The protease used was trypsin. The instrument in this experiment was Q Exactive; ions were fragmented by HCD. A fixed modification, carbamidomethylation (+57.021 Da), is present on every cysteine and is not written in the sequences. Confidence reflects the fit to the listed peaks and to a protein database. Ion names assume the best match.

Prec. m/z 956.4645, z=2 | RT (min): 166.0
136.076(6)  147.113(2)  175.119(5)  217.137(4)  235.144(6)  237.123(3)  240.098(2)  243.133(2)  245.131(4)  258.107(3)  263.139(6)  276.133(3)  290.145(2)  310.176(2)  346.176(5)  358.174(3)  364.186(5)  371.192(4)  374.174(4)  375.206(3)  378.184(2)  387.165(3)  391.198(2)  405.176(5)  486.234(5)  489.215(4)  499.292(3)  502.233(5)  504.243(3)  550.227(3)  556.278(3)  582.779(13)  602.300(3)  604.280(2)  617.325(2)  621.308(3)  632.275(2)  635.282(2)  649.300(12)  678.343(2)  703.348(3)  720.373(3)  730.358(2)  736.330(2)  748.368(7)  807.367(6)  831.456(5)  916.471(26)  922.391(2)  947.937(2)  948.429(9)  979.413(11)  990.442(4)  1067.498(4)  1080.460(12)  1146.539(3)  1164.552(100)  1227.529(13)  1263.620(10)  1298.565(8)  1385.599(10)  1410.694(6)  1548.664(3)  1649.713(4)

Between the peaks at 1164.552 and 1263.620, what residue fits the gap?
The match is valine (V): gap 99.068, residue mass 99.068.

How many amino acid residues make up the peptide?
Residue count: 16.

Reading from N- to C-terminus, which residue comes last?
Arginine, R.

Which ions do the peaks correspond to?
- y(1), 175.119
- y(2), 290.145
- y(6), 678.343
- y(9), 1067.498
- y(10), 1164.552
- y(10)^2+, 582.779
- y(11), 1263.620
- y(12), 1410.694
- b(2), 245.131
- b(3), 374.174
- b(4), 502.233
- b(5), 649.300
- b(6), 748.368
- y(10)-H2O, 1146.539
- b(5)-NH3, 632.275
- b(6)-H2O, 730.358
- a(2), 217.137
- a(3), 346.176
- a(5), 621.308
- a(6), 720.373
- internal-EQ-H2O, 240.098
- internal-LE, 243.133
- internal-EQ, 258.107
- internal-QF, 276.133
- internal-PPY, 358.174
- internal-LEQ, 371.192
- internal-EQF-H2O, 387.165
- internal-EQF, 405.176
- internal-EQFV, 504.243
- Imm-Y, 136.076

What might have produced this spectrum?
MLEQFVPPYESTVTDR, 0.99
Another precursor seems to contribute: YVTYSAFTGDASVMEDR/2 at m/z 956.42, with b(2) 263.139, b(3) 364.186, y(4) 550.227, y(6) 736.330, y(7) 807.367, y(8) 922.391, y(9) 979.413, y(10) 1080.460, y(11) 1227.529, y(12) 1298.565, y(13) 1385.599, y(14) 1548.664, y(15) 1649.713